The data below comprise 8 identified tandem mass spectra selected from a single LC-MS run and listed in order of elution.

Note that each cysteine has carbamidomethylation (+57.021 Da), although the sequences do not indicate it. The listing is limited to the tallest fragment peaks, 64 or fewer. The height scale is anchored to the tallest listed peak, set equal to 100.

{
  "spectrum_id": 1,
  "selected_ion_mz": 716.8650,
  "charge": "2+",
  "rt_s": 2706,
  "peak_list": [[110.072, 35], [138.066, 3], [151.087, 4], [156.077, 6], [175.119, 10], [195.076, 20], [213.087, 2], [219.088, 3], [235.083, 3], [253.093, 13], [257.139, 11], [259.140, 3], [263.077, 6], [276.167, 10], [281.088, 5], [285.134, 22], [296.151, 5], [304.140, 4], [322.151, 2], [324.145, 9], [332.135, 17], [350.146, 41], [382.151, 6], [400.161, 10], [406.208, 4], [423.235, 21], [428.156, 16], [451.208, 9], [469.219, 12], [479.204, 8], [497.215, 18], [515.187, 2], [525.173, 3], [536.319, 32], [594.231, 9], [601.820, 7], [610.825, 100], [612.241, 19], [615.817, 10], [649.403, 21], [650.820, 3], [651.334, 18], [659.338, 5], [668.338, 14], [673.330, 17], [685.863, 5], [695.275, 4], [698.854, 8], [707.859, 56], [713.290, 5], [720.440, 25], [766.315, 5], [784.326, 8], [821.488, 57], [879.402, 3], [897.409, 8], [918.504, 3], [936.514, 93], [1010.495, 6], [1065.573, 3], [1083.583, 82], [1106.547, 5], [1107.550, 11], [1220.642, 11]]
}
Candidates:
1. PDHFDTAILFTR [99%]
Modifications: none; Backbone bonds with an ion: 11 of 11; Observed mass: 1431.715 Da
Annotated peaks:
| m/z | ion |
|---|---|
| 110.072 | imm H |
| 175.119 | y1 |
| 195.076 | b2-18 |
| 213.087 | b2 |
| 253.093 | internal DH |
| 257.139 | internal HF-28 |
| 259.140 | y2-17 |
| 276.167 | y2 |
| 285.134 | internal HF |
| 322.151 | a3 |
| 332.135 | b3-18 |
| 350.146 | b3 |
| 400.161 | internal DHF |
| 406.208 | y3-17 |
| 423.235 | y3 |
| 469.219 | a4 |
| 479.204 | b4-18 |
| 497.215 | b4 |
| 515.187 | internal DHFD |
| 536.319 | y4 |
| 594.231 | b5-18 |
| 601.820 | y10-18^2 |
| 610.825 | y10^2 |
| 612.241 | b5 |
| 649.403 | y5 |
| 659.338 | y11-18^2 |
| 668.338 | y11^2 |
| 695.275 | b6-18 |
| 707.859 | parent-18^2 |
| 713.290 | b6 |
| 720.440 | y6 |
| 766.315 | b7-18 |
| 784.326 | b7 |
| 821.488 | y7 |
| 879.402 | b8-18 |
| 897.409 | b8 |
| 918.504 | y8-18 |
| 936.514 | y8 |
| 1010.495 | b9 |
| 1065.573 | y9-18 |
| 1083.583 | y9 |
| 1220.642 | y10 |

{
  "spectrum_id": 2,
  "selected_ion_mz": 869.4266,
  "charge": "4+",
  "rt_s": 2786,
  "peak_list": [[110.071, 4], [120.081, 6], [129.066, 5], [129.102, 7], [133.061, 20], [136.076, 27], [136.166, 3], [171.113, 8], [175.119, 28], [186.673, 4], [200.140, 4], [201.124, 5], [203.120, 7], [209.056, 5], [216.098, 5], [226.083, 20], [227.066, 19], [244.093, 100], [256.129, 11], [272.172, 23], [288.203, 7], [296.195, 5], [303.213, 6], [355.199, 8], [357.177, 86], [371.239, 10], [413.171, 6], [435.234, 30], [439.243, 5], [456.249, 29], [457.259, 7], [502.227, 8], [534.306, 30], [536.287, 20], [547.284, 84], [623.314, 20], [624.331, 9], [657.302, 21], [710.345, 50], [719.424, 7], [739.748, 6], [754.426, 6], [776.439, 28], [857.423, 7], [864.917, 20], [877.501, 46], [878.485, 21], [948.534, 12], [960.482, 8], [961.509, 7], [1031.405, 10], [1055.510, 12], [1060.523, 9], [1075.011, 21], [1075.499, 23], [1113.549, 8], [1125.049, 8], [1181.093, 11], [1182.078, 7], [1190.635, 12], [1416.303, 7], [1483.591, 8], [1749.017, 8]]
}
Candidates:
1. (carb)-KASVWQKDQLVTQLHWQENGPTFSSTPYR [90%]
Modifications: carbamylation on the N-terminus; Backbone bonds with an ion: 10 of 28; Observed mass: 3473.677 Da
Annotated peaks:
| m/z | ion |
|---|---|
| 110.071 | imm H |
| 120.081 | imm F |
| 136.076 | imm Y |
| 175.119 | y1 |
| 256.129 | internal GPT |
| 357.177 | internal DQL |
| 435.234 | y3 |
| 536.287 | y4 |
| 623.314 | y5 |
| 710.345 | y6 |
| 857.423 | y7 |
| 864.917 | parent-18^4 |
| 1055.510 | y9 |
| 1075.011 | y18^2 |
| 1181.093 | y20^2 |
| 1182.078 | b19^2 |

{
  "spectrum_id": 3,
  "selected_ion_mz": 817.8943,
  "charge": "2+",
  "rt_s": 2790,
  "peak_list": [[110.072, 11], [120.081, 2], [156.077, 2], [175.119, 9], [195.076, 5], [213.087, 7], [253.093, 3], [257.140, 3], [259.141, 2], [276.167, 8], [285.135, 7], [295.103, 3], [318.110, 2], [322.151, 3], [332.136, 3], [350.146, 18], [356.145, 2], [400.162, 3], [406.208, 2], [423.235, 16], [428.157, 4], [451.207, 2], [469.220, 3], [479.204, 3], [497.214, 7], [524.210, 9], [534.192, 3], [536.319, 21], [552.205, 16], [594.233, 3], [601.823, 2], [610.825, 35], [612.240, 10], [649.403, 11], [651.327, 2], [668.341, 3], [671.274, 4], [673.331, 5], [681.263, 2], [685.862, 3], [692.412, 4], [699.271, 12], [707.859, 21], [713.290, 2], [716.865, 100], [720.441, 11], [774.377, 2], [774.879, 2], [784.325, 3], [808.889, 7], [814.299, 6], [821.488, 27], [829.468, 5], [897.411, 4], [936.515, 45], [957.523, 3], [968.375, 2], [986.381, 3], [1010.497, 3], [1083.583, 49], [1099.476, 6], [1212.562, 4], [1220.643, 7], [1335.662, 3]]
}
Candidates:
1. SDPDHFDTAILFTR [99%]
Modifications: none; Backbone bonds with an ion: 13 of 13; Observed mass: 1633.774 Da
Annotated peaks:
| m/z | ion |
|---|---|
| 110.072 | imm H |
| 120.081 | imm F |
| 175.119 | y1 |
| 213.087 | internal DP |
| 253.093 | internal DH |
| 257.140 | internal HF-28 |
| 259.141 | y2-17 |
| 276.167 | y2 |
| 285.135 | internal HF |
| 350.146 | internal PDH |
| 400.162 | internal DHF |
| 406.208 | y3-17 |
| 423.235 | y3 |
| 497.214 | internal PDHF |
| 524.210 | a5 |
| 534.192 | b5-18 |
| 536.319 | y4 |
| 552.205 | b5 |
| 601.823 | y10-18^2 |
| 610.825 | y10^2 |
| 612.240 | internal PDHFD |
| 649.403 | y5 |
| 668.341 | y11^2 |
| 671.274 | a6 |
| 681.263 | b6-18 |
| 699.271 | b6 |
| 707.859 | y12-18^2 |
| 713.290 | internal PDHFDT |
| 716.865 | y12^2 |
| 720.441 | y6 |
| 774.377 | y13^2 |
| 774.879 | y13^2 iso1 |
| 808.889 | parent-18^2 |
| 814.299 | b7 |
| 821.488 | y7 |
| 936.515 | y8 |
| 968.375 | b9-18 |
| 986.381 | b9 |
| 1083.583 | y9 |
| 1099.476 | b10 |
| 1212.562 | b11 |
| 1220.643 | y10 |
| 1335.662 | y11 |

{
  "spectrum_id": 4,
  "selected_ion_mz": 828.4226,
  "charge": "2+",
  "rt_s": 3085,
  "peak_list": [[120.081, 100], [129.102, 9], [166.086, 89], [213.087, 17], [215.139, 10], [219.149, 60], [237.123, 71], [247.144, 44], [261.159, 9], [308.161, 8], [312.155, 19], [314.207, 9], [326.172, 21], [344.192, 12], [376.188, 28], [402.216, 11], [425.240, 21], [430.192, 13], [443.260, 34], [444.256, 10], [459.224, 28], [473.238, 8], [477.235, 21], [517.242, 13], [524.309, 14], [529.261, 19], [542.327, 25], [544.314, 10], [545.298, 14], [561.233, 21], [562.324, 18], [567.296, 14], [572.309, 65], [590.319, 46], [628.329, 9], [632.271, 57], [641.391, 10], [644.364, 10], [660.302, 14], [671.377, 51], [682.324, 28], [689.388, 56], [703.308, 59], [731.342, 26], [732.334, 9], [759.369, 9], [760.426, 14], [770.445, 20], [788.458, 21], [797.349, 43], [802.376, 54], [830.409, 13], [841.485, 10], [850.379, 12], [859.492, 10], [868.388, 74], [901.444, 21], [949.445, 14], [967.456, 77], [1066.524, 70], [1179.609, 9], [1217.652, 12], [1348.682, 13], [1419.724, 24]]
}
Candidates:
1. FVETLVVADDKMAAF [99%]
Modifications: none; Backbone bonds with an ion: 13 of 14; Observed mass: 1654.831 Da
Annotated peaks:
| m/z | ion |
|---|---|
| 120.081 | imm F |
| 166.086 | y1 |
| 215.139 | internal TL |
| 219.149 | a2 |
| 237.123 | y2 |
| 247.144 | b2 |
| 308.161 | y3 |
| 314.207 | internal TLV |
| 376.188 | b3 |
| 402.216 | internal KMAA |
| 430.192 | internal ADDK |
| 459.224 | b4-18 |
| 477.235 | b4 |
| 562.324 | a5 |
| 567.296 | y5 |
| 572.309 | b5-18 |
| 590.319 | b5 |
| 671.377 | b6-18 |
| 682.324 | y6 |
| 689.388 | b6 |
| 770.445 | b7-18 |
| 788.458 | b7 |
| 797.349 | y7 |
| 841.485 | b8-18 |
| 850.379 | y8-18 |
| 859.492 | b8 |
| 868.388 | y8 |
| 949.445 | y9-18 |
| 967.456 | y9 |
| 1066.524 | y10 |
| 1179.609 | y11 |
| 1217.652 | b11 |
| 1348.682 | b12 |
| 1419.724 | b13 |

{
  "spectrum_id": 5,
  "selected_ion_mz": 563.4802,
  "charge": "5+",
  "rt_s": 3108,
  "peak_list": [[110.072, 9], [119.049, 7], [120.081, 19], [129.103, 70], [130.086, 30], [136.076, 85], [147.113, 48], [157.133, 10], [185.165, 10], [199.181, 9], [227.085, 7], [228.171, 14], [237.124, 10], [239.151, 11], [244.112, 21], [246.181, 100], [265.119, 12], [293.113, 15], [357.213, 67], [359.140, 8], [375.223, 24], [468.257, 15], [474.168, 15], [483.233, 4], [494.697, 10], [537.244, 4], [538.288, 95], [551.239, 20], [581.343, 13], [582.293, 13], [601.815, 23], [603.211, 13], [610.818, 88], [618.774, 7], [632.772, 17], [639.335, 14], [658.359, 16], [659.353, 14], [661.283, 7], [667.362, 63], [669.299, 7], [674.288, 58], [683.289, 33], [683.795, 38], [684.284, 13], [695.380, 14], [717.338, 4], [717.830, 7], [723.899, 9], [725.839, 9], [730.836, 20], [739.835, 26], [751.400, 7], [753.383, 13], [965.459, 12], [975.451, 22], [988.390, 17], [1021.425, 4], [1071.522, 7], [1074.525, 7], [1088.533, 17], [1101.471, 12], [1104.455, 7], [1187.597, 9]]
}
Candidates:
1. (ac)-VCFQTENVSDLYLNLKGHDYEVK [90%]
Modifications: acetylation on the N-terminus; Backbone bonds with an ion: 6 of 22; Observed mass: 2812.365 Da
Annotated peaks:
| m/z | ion |
|---|---|
| 110.072 | imm H |
| 120.081 | imm F |
| 129.103 | y1-18 |
| 130.086 | y1-17 |
| 136.076 | imm Y |
| 147.113 | y1 |
| 228.171 | y2-18 |
| 246.181 | y2 |
| 357.213 | y3-18 |
| 375.223 | y3 |
| 538.288 | y4 |
| 601.815 | y10^2 |
| 658.359 | y11^2 |

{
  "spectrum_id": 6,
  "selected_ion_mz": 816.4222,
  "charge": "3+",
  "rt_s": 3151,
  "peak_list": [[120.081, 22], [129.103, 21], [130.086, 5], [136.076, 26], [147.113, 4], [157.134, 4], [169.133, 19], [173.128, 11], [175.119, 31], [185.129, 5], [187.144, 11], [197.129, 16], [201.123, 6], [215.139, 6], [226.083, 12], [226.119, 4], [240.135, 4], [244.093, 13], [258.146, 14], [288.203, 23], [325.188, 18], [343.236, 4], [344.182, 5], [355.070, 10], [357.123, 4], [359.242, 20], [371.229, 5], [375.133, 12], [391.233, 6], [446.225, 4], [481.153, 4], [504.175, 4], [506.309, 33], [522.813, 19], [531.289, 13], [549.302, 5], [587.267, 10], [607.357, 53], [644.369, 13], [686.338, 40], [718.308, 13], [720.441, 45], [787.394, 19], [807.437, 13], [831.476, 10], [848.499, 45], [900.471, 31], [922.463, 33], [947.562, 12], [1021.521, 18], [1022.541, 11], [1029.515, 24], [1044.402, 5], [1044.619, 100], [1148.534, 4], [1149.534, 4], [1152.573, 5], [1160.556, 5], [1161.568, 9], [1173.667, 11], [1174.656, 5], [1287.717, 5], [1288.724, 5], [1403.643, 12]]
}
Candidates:
1. KEEEAVTIEMNEPVQLTFALR [99%]
Modifications: none; Backbone bonds with an ion: 17 of 20; Observed mass: 2446.245 Da
Annotated peaks:
| m/z | ion |
|---|---|
| 120.081 | imm F |
| 157.134 | internal AL-28 |
| 169.133 | internal PV-28 |
| 173.128 | internal VT-28 |
| 175.119 | y1 |
| 185.129 | internal AL |
| 187.144 | internal TI-28 |
| 197.129 | internal PV |
| 201.123 | internal VT |
| 215.139 | internal TI |
| 226.083 | internal NE-18 |
| 240.135 | b2-18 |
| 244.093 | internal NE |
| 258.146 | b2 |
| 288.203 | y2 |
| 325.188 | internal PVQ |
| 344.182 | internal TIE |
| 357.123 | internal EMN-18 |
| 359.242 | y3 |
| 375.133 | internal EMN |
| 504.175 | internal EMNE |
| 506.309 | y4 |
| 522.813 | y9^2 |
| 587.267 | b5 |
| 607.357 | y5 |
| 686.338 | b6 |
| 720.441 | y6 |
| 787.394 | b7 |
| 831.476 | y7-17 |
| 848.499 | y7 |
| 900.471 | b8 |
| 947.562 | y8 |
| 1022.541 | y18-17^2 |
| 1029.515 | b9 |
| 1044.619 | y9 |
| 1160.556 | b10 |
| 1173.667 | y10 |
| 1287.717 | y11 |
| 1288.724 | y11 iso1 |
| 1403.643 | b12 |

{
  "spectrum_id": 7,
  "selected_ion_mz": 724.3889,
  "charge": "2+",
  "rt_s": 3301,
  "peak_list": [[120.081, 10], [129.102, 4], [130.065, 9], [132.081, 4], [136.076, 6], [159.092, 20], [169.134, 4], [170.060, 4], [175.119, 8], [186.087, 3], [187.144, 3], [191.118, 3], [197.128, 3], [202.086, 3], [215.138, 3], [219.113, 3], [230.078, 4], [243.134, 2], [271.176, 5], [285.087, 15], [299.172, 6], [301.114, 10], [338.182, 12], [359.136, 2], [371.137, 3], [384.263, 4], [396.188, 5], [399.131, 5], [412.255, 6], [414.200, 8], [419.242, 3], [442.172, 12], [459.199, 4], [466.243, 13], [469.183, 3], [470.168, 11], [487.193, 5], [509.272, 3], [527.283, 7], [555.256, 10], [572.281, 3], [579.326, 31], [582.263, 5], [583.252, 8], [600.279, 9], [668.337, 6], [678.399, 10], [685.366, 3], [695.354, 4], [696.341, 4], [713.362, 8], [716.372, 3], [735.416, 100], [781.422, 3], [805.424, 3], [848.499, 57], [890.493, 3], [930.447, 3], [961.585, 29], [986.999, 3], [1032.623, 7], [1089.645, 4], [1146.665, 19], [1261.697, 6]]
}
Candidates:
1. WDGGALLGVLQYR [99%]
Modifications: none; Backbone bonds with an ion: 12 of 12; Observed mass: 1446.763 Da
Annotated peaks:
| m/z | ion |
|---|---|
| 136.076 | imm Y |
| 159.092 | imm W |
| 175.119 | y1 |
| 186.087 | internal GGA |
| 230.078 | internal DGG |
| 299.172 | internal GGAL |
| 301.114 | internal DGGA |
| 338.182 | y2 |
| 359.136 | b3 |
| 459.199 | a5 |
| 466.243 | y3 |
| 469.183 | b5-18 |
| 487.193 | b5 |
| 572.281 | a6 |
| 579.326 | y4 |
| 582.263 | b6-18 |
| 600.279 | b6 |
| 678.399 | y5 |
| 685.366 | a7 |
| 695.354 | b7-18 |
| 713.362 | b7 |
| 735.416 | y6 |
| 848.499 | y7 |
| 961.585 | y8 |
| 1032.623 | y9 |
| 1089.645 | y10 |
| 1146.665 | y11 |
| 1261.697 | y12 |

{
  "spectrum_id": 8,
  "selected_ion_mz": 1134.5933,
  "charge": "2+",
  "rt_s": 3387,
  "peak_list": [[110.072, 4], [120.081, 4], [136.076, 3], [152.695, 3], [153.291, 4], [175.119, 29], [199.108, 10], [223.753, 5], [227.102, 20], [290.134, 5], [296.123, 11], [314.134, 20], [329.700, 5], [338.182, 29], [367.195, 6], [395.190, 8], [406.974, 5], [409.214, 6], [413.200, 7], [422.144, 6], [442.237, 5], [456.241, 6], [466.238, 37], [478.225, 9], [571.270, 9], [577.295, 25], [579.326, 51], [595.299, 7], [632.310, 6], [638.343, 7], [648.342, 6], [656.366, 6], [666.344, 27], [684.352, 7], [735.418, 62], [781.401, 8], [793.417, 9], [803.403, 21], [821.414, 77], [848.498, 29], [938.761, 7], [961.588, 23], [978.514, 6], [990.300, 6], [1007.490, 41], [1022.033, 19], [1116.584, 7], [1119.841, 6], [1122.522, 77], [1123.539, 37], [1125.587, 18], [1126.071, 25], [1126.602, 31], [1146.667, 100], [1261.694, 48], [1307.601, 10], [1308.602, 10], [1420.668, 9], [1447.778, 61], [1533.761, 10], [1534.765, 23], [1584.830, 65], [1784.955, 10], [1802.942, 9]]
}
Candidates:
1. PESVASLHWDGGALLGVLQYR [99%]
Modifications: none; Backbone bonds with an ion: 16 of 20; Observed mass: 2267.172 Da
Annotated peaks:
| m/z | ion |
|---|---|
| 110.072 | imm H |
| 136.076 | imm Y |
| 175.119 | y1 |
| 199.108 | a2 |
| 227.102 | b2 |
| 296.123 | b3-18 |
| 314.134 | b3 |
| 338.182 | y2 |
| 395.190 | b4-18 |
| 413.200 | b4 |
| 466.238 | y3 |
| 571.270 | b6 |
| 579.326 | y4 |
| 666.344 | b7-18 |
| 684.352 | b7 |
| 735.418 | y6 |
| 793.417 | a8 |
| 803.403 | b8-18 |
| 821.414 | b8 |
| 848.498 | y7 |
| 961.588 | y8 |
| 1007.490 | b9 |
| 1122.522 | b10 |
| 1125.587 | parent-18^2 |
| 1126.071 | parent-17^2 |
| 1146.667 | y11 |
| 1261.694 | y12 |
| 1307.601 | b13 |
| 1308.602 | b13 iso1 |
| 1420.668 | b14 |
| 1447.778 | y13 |
| 1533.761 | b15 |
| 1584.830 | y14 |
| 1784.955 | y16 |
| 1802.942 | b18 |

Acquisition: Origin (species): Homo sapiens. Fragmentation technique: HCD.